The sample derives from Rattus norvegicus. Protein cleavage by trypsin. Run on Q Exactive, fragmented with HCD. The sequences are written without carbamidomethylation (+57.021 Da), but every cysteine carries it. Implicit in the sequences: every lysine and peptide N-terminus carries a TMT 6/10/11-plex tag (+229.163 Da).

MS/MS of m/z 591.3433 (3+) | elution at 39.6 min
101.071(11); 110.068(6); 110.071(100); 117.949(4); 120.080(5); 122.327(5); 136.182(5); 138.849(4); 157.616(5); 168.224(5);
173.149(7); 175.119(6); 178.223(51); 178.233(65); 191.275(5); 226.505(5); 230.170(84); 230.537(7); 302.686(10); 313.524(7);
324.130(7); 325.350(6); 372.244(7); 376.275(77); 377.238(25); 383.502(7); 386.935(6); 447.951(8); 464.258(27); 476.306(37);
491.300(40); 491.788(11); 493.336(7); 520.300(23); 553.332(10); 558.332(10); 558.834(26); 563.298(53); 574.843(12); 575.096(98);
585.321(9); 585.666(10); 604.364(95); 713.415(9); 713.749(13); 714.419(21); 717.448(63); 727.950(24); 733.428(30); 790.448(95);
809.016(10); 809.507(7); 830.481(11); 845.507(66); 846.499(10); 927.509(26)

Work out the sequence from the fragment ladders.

The precursor has m/z 591.3433 and charge 3+, which gives a neutral mass of 1771.008 Da.

y ladder, starting at 19.018 for water plus a proton, read from the C-terminus:
y1 376.275: +357.257 = K(+229.16)
y2 491.300: +115.025 = D
y4 733.428: +242.128 = maybe E + L/I; order not shown
y5 790.448: +57.020 = G
y6 927.509: +137.061 = H
Remainder from the last y ion to MH+: 844.51 = an unread stretch

b ladder as read from the N-terminus, with a proton (1.007) as the base:
b1 377.238: +376.231 = F with the terminal +229.16
b2 476.306: +99.068 = V
b3 604.364: +128.058 = Q
b4 717.448: +113.084 = L/I
b5 845.507: +128.059 = Q

Sequence with mass gaps: FVQLQHG{242.128}DK. L is written for L/I.

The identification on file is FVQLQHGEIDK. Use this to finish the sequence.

242.128: EI, 242.127 by calculation
Whole peptide: calculated 1771.003 Da, measured 1771.008.

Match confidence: secure, 99%
Labelled peaks: y1 at 376.275; y2 at 491.300; y4 at 733.428; y5 at 790.448; y6 at 927.509; y6 2+ at 464.258; b1 at 377.238; b2 at 476.306; b3 at 604.364; b4 at 717.448; b5 at 845.507; b6 2+ at 491.788; b7 2+ at 520.300; parent-NH3 3+ at 585.666; int HGE at 324.130; immonium Q at 101.071; immonium H at 110.071; immonium F at 120.080; intact tag at 230.170